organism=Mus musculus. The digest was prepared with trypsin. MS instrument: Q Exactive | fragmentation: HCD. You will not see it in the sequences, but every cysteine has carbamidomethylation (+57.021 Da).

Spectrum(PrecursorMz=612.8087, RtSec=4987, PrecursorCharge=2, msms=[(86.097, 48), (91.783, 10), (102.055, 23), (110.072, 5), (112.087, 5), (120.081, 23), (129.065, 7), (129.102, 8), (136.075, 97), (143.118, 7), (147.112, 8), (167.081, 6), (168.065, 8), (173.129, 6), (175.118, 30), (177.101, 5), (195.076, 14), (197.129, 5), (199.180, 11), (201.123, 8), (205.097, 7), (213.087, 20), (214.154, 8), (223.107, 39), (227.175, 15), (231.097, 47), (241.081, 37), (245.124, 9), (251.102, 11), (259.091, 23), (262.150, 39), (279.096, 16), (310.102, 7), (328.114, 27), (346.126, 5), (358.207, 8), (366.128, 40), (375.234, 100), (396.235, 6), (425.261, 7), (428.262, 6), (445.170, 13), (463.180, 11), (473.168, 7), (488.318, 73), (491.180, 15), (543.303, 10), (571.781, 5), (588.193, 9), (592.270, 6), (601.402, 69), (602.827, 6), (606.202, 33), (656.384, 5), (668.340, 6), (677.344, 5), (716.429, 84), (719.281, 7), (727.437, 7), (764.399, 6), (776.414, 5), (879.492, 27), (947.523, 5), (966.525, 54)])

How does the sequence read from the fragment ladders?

The precursor appears at m/z 612.8087 with charge 2+; its neutral mass is 1223.603 Da.

y ions: C-terminus first, starting mass water plus a proton (19.018):
y1 175.118: +156.100 = R
y2 262.150: +87.032 = S
y3 375.234: +113.084 = L/I
y4 488.318: +113.084 = L/I
y5 601.402: +113.084 = L/I
y6 716.429: +115.027 = D
y7 879.492: +163.063 = Y
y8 966.525: +87.033 = S
From the last y ion up to MH+: 258.09 = a mass that would fit E + E

b series read N-terminus first; origin at a proton (1.007):
b2 259.091: +258.084 = a mass that would fit E + E
b3 346.126: +87.035 = S

Putting the steps together: [gap 258.084]SYDLLLSR. This is not a full sequence. Any L could be I.

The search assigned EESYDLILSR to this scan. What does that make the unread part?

EE accounts for the 258.084 gap (calc. 258.085).
The peptide's calculated mass is 1223.603 Da.

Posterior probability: 99%
Assignments:
86.10 → immonium L/I
102.06 → a1
112.09 → immonium R-NH3
136.08 → immonium Y
173.13 → internal LS-CO
175.12 → y1
199.18 → internal LI-CO
201.12 → internal LS
223.11 → internal SY-CO
227.18 → internal LI
231.10 → a2
241.08 → b2-H2O
245.12 → y2-NH3
251.10 → internal SY
259.09 → b2
262.15 → y2
279.10 → internal YD
328.11 → b3-H2O
346.13 → b3
358.21 → y3-NH3
366.13 → internal SYD
375.23 → y3
488.32 → y4
491.18 → b4-H2O
601.40 → y5
606.20 → b5-H2O
716.43 → y6
719.28 → b6-H2O
879.49 → y7
966.53 → y8
Probable second peptide in the scan: RAPAFLSAEEVQDHLR, charge 3, m/z 613.65; its peaks: b4 396.24, y3 425.26, b5 543.30, b6 656.38